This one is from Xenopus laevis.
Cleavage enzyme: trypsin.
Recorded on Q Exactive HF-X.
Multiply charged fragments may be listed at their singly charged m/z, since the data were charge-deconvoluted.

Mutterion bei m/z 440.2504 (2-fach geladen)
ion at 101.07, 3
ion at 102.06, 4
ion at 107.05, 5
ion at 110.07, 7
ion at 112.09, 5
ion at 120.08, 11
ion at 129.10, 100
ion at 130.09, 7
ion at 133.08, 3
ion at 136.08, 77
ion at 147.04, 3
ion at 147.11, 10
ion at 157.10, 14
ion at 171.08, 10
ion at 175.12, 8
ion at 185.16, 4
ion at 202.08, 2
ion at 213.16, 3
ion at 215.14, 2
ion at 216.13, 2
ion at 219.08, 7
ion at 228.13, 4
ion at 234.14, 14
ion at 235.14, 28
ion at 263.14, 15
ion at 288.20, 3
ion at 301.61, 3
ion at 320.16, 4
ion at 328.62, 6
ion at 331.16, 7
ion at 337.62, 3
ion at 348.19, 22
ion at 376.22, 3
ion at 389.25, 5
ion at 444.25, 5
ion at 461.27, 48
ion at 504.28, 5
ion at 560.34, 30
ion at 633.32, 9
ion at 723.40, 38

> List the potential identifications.
GVYVLNSK
Chance of being right: 99%

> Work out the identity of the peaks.
147.11 y1, 234.14 y2, 348.19 y3, 461.27 y4, 560.34 y5, 723.40 y6, 157.10 b2, 320.16 b3, 130.09 y1-NH3, 216.13 y2-H2O, 331.16 y3-NH3, 444.25 y4-NH3, 129.10 a2, 185.16 VL-CO internal, 202.08 NS internal, 213.16 VL internal, 228.13 LN internal, 235.14 VY-CO internal, 263.14 VY internal, 376.22 YVL internal, 136.08 immonium Y

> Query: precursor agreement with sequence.
Expected m/z 440.2504; deviation +0.1 ppm.

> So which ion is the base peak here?
The signal at m/z 129.10 corresponds to a2, namely the first 2 residues (GV), charge 1+, minus CO.